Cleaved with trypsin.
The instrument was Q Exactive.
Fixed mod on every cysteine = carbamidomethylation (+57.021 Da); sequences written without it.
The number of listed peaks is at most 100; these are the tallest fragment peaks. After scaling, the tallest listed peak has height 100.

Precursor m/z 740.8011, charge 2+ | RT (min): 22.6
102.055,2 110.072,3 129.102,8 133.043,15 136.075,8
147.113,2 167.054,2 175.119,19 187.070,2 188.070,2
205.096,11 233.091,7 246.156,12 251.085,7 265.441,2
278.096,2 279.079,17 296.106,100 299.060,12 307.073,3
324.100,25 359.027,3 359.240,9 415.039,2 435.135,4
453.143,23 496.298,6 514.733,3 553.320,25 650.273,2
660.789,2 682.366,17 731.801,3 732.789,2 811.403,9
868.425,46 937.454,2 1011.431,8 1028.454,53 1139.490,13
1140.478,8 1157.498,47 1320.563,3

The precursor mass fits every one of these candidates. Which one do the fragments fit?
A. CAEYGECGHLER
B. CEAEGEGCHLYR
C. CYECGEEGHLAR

The answer is C. A count of matched b and y ions gives 3 for A, 3 for B and 15 for C.

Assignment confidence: 99%
Fragment assignments:
  102.055 immonium E
  110.072 immonium H
  133.043 a1
  136.075 immonium Y
  175.119 y1
  187.070 int(GE)
  246.156 y2
  296.106 a2
  324.100 b2
  359.240 y3
  435.135 b3-H2O
  453.143 b3
  496.298 y4
  514.733 y9++
  553.320 y5
  660.789 y11++
  682.366 y6
  731.801 precursor-H2O++
  811.403 y7
  868.425 y8
  1011.431 y9-NH3
  1028.454 y9
  1139.490 y10-H2O
  1140.478 y10-NH3
  1157.498 y10
  1320.563 y11